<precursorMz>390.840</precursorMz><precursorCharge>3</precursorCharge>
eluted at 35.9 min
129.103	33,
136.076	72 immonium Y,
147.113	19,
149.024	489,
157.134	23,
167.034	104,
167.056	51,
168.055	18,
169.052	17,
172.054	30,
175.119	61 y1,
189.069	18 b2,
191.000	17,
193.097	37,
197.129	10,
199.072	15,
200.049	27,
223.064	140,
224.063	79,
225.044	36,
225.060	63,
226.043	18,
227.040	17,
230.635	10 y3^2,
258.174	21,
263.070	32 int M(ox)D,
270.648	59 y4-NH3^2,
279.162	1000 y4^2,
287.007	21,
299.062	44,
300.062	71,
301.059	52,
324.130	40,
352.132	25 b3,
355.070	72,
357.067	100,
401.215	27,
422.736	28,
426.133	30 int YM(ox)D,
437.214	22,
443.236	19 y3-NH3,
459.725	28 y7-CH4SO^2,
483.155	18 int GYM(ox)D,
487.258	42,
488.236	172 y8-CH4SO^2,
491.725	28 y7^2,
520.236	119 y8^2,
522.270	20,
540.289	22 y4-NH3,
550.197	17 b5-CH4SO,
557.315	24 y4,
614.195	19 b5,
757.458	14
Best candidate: MGYM(ox)DPRER (confidence 99%)
Mods: oxidation on M4 | Chemical formula: C47H75N15O16S2 | Share of listed intensity explained: 49% | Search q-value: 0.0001 | Protein: Splicing factor, proline- and glutamine-rich (SFPQ, P23246) | Residues: 600-608 | Neutral mass: 1169.498 Da | Order taken from the database: M4-D5, R7-E8

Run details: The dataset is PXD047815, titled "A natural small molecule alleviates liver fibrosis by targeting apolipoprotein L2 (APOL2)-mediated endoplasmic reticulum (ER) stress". Species: Homo sapiens. Sample conditions: strain: LX-2; material: cell lysate; treatment: TGF-β1. Protein digestion was performed with trypsin. MS2 spectra: HCD, acquired on Q Exactive.